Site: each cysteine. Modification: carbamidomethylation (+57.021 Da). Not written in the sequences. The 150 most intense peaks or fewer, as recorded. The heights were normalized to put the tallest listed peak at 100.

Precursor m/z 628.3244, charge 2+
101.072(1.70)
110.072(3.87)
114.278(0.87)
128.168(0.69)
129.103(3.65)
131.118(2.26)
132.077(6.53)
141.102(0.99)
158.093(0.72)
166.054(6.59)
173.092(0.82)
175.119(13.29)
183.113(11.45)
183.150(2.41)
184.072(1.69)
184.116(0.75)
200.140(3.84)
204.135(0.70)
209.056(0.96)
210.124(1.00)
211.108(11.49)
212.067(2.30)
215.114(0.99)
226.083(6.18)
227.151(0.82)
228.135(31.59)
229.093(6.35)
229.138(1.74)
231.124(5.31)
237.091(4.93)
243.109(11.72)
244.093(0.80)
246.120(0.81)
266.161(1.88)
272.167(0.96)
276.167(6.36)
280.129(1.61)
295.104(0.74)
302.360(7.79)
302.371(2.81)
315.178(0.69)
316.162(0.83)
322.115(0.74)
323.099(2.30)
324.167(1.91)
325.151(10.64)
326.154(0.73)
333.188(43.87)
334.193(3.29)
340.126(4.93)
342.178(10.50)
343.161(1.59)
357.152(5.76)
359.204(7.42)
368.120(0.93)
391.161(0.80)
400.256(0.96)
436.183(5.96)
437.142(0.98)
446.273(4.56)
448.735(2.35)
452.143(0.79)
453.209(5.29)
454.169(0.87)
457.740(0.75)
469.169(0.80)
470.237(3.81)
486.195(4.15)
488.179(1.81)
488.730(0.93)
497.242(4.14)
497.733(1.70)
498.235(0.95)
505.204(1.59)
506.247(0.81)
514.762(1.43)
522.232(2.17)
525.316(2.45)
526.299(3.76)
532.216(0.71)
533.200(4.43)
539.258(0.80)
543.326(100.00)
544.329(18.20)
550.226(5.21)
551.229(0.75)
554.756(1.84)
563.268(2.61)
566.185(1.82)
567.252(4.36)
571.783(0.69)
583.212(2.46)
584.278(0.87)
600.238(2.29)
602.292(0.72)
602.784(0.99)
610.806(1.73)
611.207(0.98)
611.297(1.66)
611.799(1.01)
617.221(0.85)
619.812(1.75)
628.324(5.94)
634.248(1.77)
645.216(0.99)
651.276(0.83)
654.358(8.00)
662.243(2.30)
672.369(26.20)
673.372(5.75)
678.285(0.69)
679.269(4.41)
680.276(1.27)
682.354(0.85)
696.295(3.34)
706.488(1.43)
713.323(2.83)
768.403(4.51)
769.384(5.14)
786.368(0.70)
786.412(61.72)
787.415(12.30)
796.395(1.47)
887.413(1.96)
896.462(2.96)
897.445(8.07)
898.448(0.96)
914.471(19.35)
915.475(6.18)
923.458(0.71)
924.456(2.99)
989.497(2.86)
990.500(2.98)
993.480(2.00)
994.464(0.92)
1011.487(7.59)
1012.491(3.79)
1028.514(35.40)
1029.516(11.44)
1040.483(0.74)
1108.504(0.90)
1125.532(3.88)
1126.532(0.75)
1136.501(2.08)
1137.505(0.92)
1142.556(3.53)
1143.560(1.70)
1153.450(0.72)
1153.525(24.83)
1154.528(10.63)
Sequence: LNNQNEPIGTR - very high
Molecular formula: C51H86N18O19; Calculated monoisotopic mass: 1254.6317 Da; Precursor error: +2.1 ppm; From protein: Large ribosomal subunit protein uL14 (rplN, Q5ZYN3); Protein's organism: Legionella pneumophila; Precursor neutral mass: 1254.634 Da; Specificity: one end was not made by the enzyme
Identified fragments: 543.326: y5+ | 786.412: y7+ | 333.188: y3+ | 1028.514: y9+ | 228.135: b2+ | 672.369: y6+ | 914.471: y8+ | 544.329: y5+ 13C | 175.119: y1+ | 787.415: y7+ 13C | 243.109: NQ internal | 211.108: b2-NH3+ | 1029.516: y9+ 13C | 325.151: b3-NH3+ | 342.178: b3+ | 897.445: y8-NH3+ | 654.358: y6-H2O+ | 1011.487: y9-NH3+ | 276.167: y2+ | 229.093: NN internal | 915.475: y8+ 13C | 226.083: NE-H2O internal | 628.324: parent++ | 357.152: NNQ internal | 673.372: y6+ 13C | 453.209: b4-NH3+ | 769.384: y7-NH3+ | 446.273: y4+ | 768.403: y7-H2O+ | 567.252: b5-NH3+ | 486.195: NQNE internal | 1125.532: y10-NH3+ | 200.140: a2+ | 470.237: b4+ | 1012.491: y9-NH3+ 13C | 526.299: y5-NH3+ | 1142.556: y10+ | 696.295: b6-NH3+ | 334.193: y3+ 13C | 896.462: y8-H2O+ | 713.323: b6+ | 563.268: y10-NH3++ | 525.316: y5-H2O+ | 448.735: y8-H2O++ | 324.167: b3-H2O+ | 619.812: parent-NH3++ | 229.138: b2+ 13C | 101.072: imm. Q | 1143.560: y10+ 13C | 514.762: y9++ | 210.124: b2-H2O+ | 215.114: NQ-CO internal | 898.448: y8-NH3+ 13C | 272.167: y5++ | 584.278: b5+ | 316.162: y3-NH3+ | 506.247: y9-NH3++ | 244.093: NE internal | 1126.532: y10-NH3+ 13C | 457.740: y8++ | 326.154: b3-NH3+ 13C | 158.093: y1-NH3+ | 923.458: b8+ | 315.178: y3-H2O+ | 571.783: y10++

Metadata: Derived from Legionella pneumophila. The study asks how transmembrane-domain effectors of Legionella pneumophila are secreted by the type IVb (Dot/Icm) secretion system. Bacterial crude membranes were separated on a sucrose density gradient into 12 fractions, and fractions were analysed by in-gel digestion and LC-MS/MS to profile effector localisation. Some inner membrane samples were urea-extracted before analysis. Cleavage enzyme: trypsin. Run on Q Exactive, fragmented with HCD.